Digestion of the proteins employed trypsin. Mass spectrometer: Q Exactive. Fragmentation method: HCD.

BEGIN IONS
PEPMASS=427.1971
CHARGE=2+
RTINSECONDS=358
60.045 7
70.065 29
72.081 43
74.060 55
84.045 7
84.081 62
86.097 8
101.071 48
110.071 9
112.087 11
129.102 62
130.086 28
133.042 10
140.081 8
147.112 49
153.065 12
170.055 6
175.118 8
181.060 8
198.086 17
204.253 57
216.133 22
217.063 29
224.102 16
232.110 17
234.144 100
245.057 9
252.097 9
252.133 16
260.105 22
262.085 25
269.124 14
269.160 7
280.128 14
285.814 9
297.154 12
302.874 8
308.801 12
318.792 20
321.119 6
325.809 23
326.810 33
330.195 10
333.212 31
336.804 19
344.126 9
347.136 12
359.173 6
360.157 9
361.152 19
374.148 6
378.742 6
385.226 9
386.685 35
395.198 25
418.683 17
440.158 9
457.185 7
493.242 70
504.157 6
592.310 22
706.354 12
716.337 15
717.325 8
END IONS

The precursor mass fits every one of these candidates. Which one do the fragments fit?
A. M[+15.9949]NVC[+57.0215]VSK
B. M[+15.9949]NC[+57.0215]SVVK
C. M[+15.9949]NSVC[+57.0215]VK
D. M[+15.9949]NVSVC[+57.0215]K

M[+15.9949]NVC[+57.0215]VSK, option A. Count of matched b and y ions: 8 for A, 4 for B, 4 for C and 6 for D.

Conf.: 99%
Annotated peaks: 60.05 is imm. S; 72.08 is imm. V; 84.08 is imm. K-NH3; 129.10 is y1-H2O; 130.09 is y1-NH3; 133.04 is imm. C(cam); 147.11 is y1; 198.09 is b2-CH4SO; 216.13 is y2-H2O; 234.14 is y2; 245.06 is b2-NH3; 262.09 is b2; 297.15 is b3-CH4SO; 333.21 is y3; 344.13 is b3-NH3; 347.14 is internal C[+57.0215]VS; 359.17 is internal VC[+57.0215]V; 361.15 is b3; 374.15 is internal NVC[+57.0215]; 395.20 is precursor-CH4SO²⁺; 418.68 is precursor-NH3²⁺; 457.19 is b4-CH4SO; 493.24 is y4; 504.16 is b4-NH3; 592.31 is y5; 706.35 is y6